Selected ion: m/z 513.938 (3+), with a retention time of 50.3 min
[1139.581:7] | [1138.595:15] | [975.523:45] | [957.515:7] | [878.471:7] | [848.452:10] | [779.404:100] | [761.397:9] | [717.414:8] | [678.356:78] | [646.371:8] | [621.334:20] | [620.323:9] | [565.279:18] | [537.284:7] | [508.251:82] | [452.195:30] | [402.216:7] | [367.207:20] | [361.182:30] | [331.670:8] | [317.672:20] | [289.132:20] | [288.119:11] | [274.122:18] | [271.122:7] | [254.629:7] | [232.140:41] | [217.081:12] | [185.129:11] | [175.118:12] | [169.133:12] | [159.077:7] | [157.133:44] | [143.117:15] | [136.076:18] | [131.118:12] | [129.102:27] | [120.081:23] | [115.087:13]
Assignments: 175.12 -> y1 +R, 232.14 -> y2 +G, 361.18 -> y3 +E, 508.25 -> y4 +F, 254.63 -> y4++, 621.33 -> y5 +L, 678.36 -> y6 +G, 779.40 -> y7 +T, 878.47 -> y8 +V, 975.52 -> y9 +P, 1138.60 -> y10 +Y, 274.12 -> b2 +IC(cam), 402.22 -> b3 +K, 565.28 -> b4 +Y, 331.67 -> b5++ +P, 761.40 -> b6 +V, 957.52 -> y9-H2O, 537.28 -> a4, 159.08 -> internal TG, 289.13 -> internal C(cam)K, 452.20 -> internal C(cam)KY, 120.08 -> immonium F, 136.08 -> immonium Y
Match: IC(cam)KYPVTGLFEGR (very high)
Formula: C70H110N18O19S | Theoretical neutral mass: 1538.7915 Da | Cleavages seen: 11 of 12 | Protein: Myomesin 2 (Myom2, Q14BI5)

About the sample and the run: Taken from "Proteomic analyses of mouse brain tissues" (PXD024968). Sample origin: Mus musculus. Protein digestion was performed with trypsin. MS/MS on Q Exactive HF, fragmentation by HCD.